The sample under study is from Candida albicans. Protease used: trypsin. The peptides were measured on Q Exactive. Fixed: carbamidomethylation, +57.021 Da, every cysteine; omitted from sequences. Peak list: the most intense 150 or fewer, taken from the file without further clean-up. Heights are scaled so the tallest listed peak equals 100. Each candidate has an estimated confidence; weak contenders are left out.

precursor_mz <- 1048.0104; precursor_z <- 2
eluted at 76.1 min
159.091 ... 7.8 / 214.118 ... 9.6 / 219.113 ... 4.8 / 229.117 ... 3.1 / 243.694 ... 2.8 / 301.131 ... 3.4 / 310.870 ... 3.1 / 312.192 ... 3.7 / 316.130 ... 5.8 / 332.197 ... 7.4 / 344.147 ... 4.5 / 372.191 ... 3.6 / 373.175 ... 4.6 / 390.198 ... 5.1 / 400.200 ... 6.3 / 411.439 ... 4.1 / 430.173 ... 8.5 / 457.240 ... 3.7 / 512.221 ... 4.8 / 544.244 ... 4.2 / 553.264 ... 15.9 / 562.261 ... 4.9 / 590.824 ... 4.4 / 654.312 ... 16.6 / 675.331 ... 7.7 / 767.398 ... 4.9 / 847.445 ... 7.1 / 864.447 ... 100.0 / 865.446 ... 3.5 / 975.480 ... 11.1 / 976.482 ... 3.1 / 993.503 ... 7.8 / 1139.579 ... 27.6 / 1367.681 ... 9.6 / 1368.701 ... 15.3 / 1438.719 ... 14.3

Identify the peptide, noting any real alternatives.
{"VNWEQADIFQPLTYQDK": 0.99}

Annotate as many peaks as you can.
Imm-W 159.091
b2+ 214.118
int(DI) 229.117
int(NW) 301.131
int(PLT) 312.192
int(WE) 316.130
y3-H2O+ 372.191
y3-NH3+ 373.175
y3+ 390.198
b3+ 400.200
int(NWE) 430.173
b4-NH3+ 512.221
y4+ 553.264
y5+ 654.312
y11-H2O++ 675.331
y6+ 767.398
y7+ 864.447
y7+ isotope 865.446
y8-NH3+ 975.480
y8-NH3+ isotope 976.482
y9+ 1139.579
y11+ 1367.681
y12+ 1438.719

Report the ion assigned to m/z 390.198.
What appears at m/z 390.198 is y3+, namely the last 3 residues (QDK), charge 1+.

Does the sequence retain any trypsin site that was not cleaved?
The peptide contains none.

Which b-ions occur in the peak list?
b2 and b3.